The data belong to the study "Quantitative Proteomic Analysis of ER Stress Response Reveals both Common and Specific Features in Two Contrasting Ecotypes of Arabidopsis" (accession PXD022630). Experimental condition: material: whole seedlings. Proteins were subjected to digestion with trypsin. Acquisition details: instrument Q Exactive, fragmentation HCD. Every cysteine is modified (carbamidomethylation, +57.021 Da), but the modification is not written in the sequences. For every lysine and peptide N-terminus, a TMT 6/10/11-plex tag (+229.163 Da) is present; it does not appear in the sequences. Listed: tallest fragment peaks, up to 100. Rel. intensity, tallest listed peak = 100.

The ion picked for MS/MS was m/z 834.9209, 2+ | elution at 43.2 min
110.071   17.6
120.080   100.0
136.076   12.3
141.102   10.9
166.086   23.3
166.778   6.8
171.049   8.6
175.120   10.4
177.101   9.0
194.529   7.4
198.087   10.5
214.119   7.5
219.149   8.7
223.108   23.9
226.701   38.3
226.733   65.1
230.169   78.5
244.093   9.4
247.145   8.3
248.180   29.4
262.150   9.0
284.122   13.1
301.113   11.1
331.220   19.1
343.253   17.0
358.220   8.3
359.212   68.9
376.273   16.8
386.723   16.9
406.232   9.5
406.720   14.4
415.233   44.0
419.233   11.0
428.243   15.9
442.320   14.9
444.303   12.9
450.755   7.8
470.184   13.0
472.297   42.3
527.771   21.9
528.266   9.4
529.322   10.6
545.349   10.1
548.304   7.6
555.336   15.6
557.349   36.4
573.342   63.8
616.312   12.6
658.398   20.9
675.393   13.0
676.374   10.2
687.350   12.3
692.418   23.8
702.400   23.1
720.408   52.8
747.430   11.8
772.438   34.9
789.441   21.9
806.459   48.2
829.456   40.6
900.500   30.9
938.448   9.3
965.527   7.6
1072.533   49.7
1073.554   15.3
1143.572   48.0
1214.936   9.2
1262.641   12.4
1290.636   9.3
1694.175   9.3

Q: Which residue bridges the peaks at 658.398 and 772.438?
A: The gap equals 114.040 and corresponds to asparagine (N), which has a residue mass of 114.043.

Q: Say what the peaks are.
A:
| m/z | ion |
|---|---|
| 166.09 | y1 +F |
| 223.11 | y2 +G |
| 343.25 | b1 +L |
| 442.32 | b2 +V |
| 557.35 | b3 +D |
| 658.40 | b4 +T |
| 772.44 | b5 +N |
| 829.46 | b6 +G |
| 900.50 | b7 +A |
| 1072.53 | b9 +GD |
| 1143.57 | b10 +A |
| 1290.64 | b11 +F |
| 1262.64 | a11 |
| 214.12 | VGG internal |
| 244.09 | AGD internal |
| 301.11 | GAGD internal |
| 120.08 | F immonium |
| 230.17 | intact tag |

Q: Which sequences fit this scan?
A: LVDTNGAGDAFVGGF
Match confidence: very high, 99%
Other possibilities: none close

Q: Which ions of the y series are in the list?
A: y1 and y2.

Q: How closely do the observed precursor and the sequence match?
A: Calculation gives m/z 834.9252, hence an error of -5.1 ppm.

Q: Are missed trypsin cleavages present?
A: No.

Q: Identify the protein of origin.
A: Adenosine kinase 1 (ADK1, Q9SF85), residues 291 to 305; number of other genes with the same peptide: 6.